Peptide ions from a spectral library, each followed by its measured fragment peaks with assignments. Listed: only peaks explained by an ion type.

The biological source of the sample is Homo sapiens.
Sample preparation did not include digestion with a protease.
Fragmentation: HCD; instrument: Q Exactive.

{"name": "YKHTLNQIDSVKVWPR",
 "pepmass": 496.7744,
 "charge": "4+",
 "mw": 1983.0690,
 "mz": [159.091, 159.112, 175.119, 187.108, 243.109, 255.145, 266.161, 272.172, 279.163, 343.211, 370.691, 379.203, 434.719, 436.262, 443.232, 458.251, 492.519, 492.769, 493.774, 530.269, 550.316, 557.322, 564.977, 592.296, 600.803, 605.342, 605.834, 614.346, 643.355, 671.366, 685.414, 740.373, 868.431, 871.516, 885.459, 986.540],
 "intensity": [0.12, 0.12, 0.23, 0.17, 0.19, 0.10, 0.09, 0.61, 0.10, 0.28, 0.14, 0.10, 0.16, 0.36, 0.18, 0.99, 0.21, 0.28, 0.95, 0.13, 0.56, 1.00, 0.12, 0.10, 0.12, 0.15, 0.37, 0.16, 0.17, 0.27, 0.61, 0.10, 0.10, 0.13, 0.16, 0.27],
 "annotation": ["imm W", "internal-SV-CO", "y1", "internal-SV", "internal-NQ", "y2-NH3", "internal-KH", "y2", "y4++", "y5++", "b6-NH3++", "b6++", "b7-NH3++", "y7++", "b7++", "y3", "prec-NH3++++", "prec-NH3++++ M+1", "y8++", "b4", "y9++", "y4", "y14+++", "b10-NH3++", "b10++", "y10-H2O++", "y10-NH3++", "y10++", "b5", "y11++", "y5", "b6-NH3", "b7-NH3", "y7", "b7", "y8"]}
How sure: confident